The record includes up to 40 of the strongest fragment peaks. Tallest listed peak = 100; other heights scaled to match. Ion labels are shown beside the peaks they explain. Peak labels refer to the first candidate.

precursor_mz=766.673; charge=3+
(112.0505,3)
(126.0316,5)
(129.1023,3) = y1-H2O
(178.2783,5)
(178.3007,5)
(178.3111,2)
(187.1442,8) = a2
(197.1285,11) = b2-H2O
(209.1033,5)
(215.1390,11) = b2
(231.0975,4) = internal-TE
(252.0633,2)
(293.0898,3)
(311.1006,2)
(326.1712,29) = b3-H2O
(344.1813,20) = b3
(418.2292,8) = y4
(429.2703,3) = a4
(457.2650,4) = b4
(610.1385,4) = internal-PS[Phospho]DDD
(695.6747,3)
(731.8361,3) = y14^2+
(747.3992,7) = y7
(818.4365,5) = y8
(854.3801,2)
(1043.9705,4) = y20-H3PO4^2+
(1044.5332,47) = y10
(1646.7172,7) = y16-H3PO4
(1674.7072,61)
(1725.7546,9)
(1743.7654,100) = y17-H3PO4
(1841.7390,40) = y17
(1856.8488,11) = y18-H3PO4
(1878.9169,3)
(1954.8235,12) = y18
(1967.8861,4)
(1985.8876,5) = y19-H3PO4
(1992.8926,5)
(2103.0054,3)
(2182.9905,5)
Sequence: ITELPS[Phospho]DDDSTPEASNKPSSK
Chance of being right: 70%
Also possible: ITELPSDDDST[Phospho]PEASNKPSSK (confidence 20%); ITELPSDDDS[Phospho]TPEASNKPSSK (confidence 10%)
The site of the modification is ambiguous.
Taxon: Exaiptasia diaphana; Measured neutral mass: 2296.997 Da

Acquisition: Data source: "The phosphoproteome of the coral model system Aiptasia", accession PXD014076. The sample originates from Exaiptasia diaphana. Sample conditions: material: whole anemones; extract: TiO2 phosphopeptide enrichment after high pH fractionation. Peptides were generated by digestion with trypsin. Fragment peaks have been charge-reduced to 1+ wherever their charge could be determined.